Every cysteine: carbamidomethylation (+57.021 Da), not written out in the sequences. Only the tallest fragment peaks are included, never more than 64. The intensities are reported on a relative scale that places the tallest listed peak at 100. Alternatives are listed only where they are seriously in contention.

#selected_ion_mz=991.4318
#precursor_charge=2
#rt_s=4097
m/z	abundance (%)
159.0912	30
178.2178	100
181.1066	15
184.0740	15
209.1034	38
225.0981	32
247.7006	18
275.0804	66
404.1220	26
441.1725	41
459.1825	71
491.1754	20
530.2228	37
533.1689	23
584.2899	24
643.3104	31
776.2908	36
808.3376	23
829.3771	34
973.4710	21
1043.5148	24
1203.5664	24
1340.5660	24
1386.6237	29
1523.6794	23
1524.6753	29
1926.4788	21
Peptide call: NCEEKDYTIWLAHSTD
Confidence in the match: high, 99%
Other contenders: -
Elemental formula: C85H124N22O31S
Theoretical neutral mass: 1980.8524 Da
Error: -1.7 ppm
Matched intensity: 64%
Bond coverage: 9 of 15
Source protein: Sortilin (SORT1, Q99523)
Species: Homo sapiens
Specificity: one end was not made by the enzyme
Order not fixed by the main ion series: N1-C2, K5-D6, T8-I9, H13-D16
Matched peaks: 459.1825 -> y4, 275.0804 -> b2, 441.1725 -> y4-H2O, 209.1034 -> internal AH, 530.2228 -> y5, 776.2908 -> b6, 829.3771 -> y7, 225.0981 -> internal HS, 643.3104 -> y6, 159.0912 -> imm. W, 1524.6753 -> b12 isotope, 404.1220 -> b3, 1043.5148 -> y9, 1523.6794 -> b12, 533.1689 -> b4, 181.1066 -> internal AH-CO

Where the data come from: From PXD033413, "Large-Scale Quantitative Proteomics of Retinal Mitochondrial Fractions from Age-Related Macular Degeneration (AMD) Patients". The sample comes from Homo sapiens. Recorded for this sample: material: retinal pigment epithelium, organelle-enriched fraction; clinical group: no AMD (Minnesota Grading System stage 1). Enzymatic digestion was performed using trypsin. Data were collected on Orbitrap Fusion Lumos.